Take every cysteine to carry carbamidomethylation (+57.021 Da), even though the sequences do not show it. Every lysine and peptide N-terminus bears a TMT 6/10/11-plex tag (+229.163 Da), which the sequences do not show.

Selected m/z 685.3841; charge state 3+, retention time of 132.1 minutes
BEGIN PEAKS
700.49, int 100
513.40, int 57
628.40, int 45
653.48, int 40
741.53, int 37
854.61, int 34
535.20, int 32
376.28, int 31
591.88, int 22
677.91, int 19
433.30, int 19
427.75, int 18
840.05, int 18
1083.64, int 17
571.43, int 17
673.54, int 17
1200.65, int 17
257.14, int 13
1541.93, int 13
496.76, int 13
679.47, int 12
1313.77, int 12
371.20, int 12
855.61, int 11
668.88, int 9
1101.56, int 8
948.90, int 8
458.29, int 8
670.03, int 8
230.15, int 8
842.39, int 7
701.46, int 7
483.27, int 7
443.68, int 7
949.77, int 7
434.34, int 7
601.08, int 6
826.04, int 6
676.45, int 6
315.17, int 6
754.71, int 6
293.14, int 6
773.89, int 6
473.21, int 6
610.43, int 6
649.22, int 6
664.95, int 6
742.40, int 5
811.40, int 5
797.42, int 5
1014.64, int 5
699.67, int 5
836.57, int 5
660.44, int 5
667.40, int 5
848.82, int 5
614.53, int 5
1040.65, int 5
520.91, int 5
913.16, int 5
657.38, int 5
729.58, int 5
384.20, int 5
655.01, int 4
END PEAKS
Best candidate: DLLEPGCSVLLN[+0.9840]HK (99%)
PTMs: deamidation on N12
Theoretical neutral mass: 2053.1284 Da
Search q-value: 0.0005
Protein: 26S proteasome regulatory subunit 4 (PSMC1, P62191)
Organism: Homo sapiens
Neutral mass: 2053.130 Da
Residues the ladder does not order: D1-L2, G6-C7
Peaks accounted for:
ion	m/z
y(1) +K	376.28
y(2) +H	513.40
y(2)++	257.14
y(3) +N[+0.9840]	628.40
y(4) +L	741.53
y(4)++	371.20
y(5) +L	854.61
y(7) +SV	1040.65
y(7)++	520.91
y(10)++ +PGC	677.91
b(2) +DL	458.29
b(3) +L	571.43
b(4) +E	700.49
b(5) +P	797.42
b(7) +GC	1014.64
b(8) +S	1101.56
b(10) +VL	1313.77
b(10)++	657.38
b(12) +LN[+0.9840]	1541.93
b(13)++ +H	840.05
y(3)-H2O	610.43
y(10)-H2O++	668.88
b(8)-H2O	1083.64
y(5)++ or b(6)++	427.75
b(9)-H2O++ or y(8)-H2O++	591.88
b(9) or y(8)	1200.65
precursor-H2O+++	679.47
b(4) iso1	701.46

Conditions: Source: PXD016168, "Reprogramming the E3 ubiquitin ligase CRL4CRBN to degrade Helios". The biological source of the sample is Homo sapiens. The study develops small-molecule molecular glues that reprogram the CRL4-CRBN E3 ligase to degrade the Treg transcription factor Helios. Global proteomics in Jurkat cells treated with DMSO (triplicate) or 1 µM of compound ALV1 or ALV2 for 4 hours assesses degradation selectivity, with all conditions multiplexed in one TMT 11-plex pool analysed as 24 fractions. Proteolytic enzyme: trypsin. Acquisition: CID on Orbitrap Fusion Lumos. Fragment tolerance: 0.5 m/z.